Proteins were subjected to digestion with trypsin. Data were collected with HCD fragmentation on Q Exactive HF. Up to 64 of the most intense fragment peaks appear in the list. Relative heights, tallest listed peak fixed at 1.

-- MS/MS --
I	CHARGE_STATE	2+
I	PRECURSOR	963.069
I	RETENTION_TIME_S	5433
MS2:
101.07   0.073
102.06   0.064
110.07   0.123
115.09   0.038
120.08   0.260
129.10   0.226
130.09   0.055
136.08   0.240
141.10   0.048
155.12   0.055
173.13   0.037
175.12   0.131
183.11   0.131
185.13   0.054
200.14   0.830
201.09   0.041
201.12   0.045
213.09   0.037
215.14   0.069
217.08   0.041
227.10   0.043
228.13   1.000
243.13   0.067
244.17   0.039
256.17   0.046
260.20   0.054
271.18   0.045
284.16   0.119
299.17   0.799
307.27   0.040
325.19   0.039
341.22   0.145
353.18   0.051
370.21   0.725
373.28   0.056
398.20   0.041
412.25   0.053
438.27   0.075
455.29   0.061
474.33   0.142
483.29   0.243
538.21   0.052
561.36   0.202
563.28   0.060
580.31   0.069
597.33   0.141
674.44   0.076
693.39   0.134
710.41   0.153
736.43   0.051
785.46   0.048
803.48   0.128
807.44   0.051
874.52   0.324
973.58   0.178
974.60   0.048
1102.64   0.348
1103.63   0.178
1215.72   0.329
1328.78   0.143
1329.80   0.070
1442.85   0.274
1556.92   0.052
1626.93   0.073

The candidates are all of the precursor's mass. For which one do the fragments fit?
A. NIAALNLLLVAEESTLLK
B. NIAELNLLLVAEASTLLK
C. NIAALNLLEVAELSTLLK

Select C (NIAALNLLEVAELSTLLK). b and y ions with a match: 14 for A, 6 for B and 18 for C.

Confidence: almost certain, 99%
Annotation: imm. E (102.06), y1-H2O (129.10), y1-NH3 (130.09), int. LS-CO (173.13), int. LS-H2O (183.11), int. IA (185.13), a2 (200.14), int. AE (201.09), int. LS (201.12), int. TL (215.14), b2 (228.13), int. LE (243.13), int. IAA (256.17), y2 (260.20), a3 (271.18), b3 (299.17), int. LNL (341.22), b4-NH3 (353.18), b4 (370.21), y3 (373.28), int. ALNL (412.25), a5 (455.29), y4 (474.33), b5 (483.29), y5 (561.36), b6-NH3 (580.31), b6 (597.33), y6 (674.44), b7-NH3 (693.39), b7 (710.41), y7-H2O (785.46), y7 (803.48), y8 (874.52), y9 (973.58), y10 (1102.64), y11 (1215.72), y12 (1328.78), y13 (1442.85)